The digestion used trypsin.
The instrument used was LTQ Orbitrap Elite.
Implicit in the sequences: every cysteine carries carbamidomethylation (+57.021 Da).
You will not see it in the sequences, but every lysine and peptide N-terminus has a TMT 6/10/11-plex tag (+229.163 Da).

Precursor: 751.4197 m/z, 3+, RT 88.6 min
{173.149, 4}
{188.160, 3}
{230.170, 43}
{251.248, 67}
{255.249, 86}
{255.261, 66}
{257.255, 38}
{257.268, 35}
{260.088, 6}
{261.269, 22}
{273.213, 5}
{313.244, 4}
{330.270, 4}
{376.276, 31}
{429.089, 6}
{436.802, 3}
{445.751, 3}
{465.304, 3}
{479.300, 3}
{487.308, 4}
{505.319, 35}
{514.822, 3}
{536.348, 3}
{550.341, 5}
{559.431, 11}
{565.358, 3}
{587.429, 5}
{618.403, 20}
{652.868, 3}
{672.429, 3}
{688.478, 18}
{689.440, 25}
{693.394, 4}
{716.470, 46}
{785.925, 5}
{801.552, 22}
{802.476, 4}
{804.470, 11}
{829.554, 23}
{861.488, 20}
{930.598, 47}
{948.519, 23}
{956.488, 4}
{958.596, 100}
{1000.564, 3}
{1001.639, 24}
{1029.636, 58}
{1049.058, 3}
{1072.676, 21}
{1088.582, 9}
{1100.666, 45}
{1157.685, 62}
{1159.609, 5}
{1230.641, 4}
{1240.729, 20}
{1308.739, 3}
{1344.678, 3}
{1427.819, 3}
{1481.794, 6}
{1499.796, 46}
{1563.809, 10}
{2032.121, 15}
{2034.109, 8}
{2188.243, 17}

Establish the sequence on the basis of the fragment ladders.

Precursor at m/z 751.4197 and 3+, hence neutral mass 2251.237 Da.

y series read C-terminus first; origin at water plus a proton (19.018):
y1 376.276: +357.258 = K(+229.16)
y2 505.319: +129.043 = E
y3 618.403: +113.084 = L/I
y4 689.440: +71.037 = A
y5 804.470: +115.030 = D
y6 861.488: +57.018 = G
y7 948.519: +87.031 = S
The gap from the last y ion to the whole peptide (MH+) is 1303.73, which corresponds to an unread stretch

The b ions, taken from the N-terminus, build up from a proton (1.007):
b1 587.429: +586.422 = K(+229.16) with the terminal +229.16
b2 716.470: +129.041 = E
b3 829.554: +113.084 = L/I
b4 958.596: +129.042 = E
b5 1029.636: +71.040 = A
b6 1100.666: +71.030 = A
b7 1157.685: +57.019 = G
b 1563.809: +406.124 = an unread stretch

Across the two ladders, b 1157.685 to the complement of y 948.519: 147.05 = M(+15.99)

The matched peptide reads KELEAAGM(+15.99)SGDALEK and has a calculated mass of 2251.234 Da. The steps do not tell L from I, so the letters chosen there are not shown by the ladders.

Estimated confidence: 99%
Matched peaks: 376.276 -> y1 | 505.319 -> y2 | 618.403 -> y3 | 689.440 -> y4 | 804.470 -> y5 | 861.488 -> y6 | 948.519 -> y7 | 587.429 -> b1 | 716.470 -> b2 | 829.554 -> b3 | 958.596 -> b4 | 1029.636 -> b5 | 1100.666 -> b6 | 1157.685 -> b7 | 652.868 -> b8²⁺ | 1563.809 -> b11 | 487.308 -> y2-H2O | 1088.582 -> y9-CH4SO | 1159.609 -> y10-CH4SO | 1240.729 -> b8-CH4SO | 559.431 -> a1 | 688.478 -> a2 | 801.552 -> a3 | 930.598 -> a4 | 1001.639 -> a5 | 1072.676 -> a6 | 260.088 -> int. SGD | 230.170 -> intact tag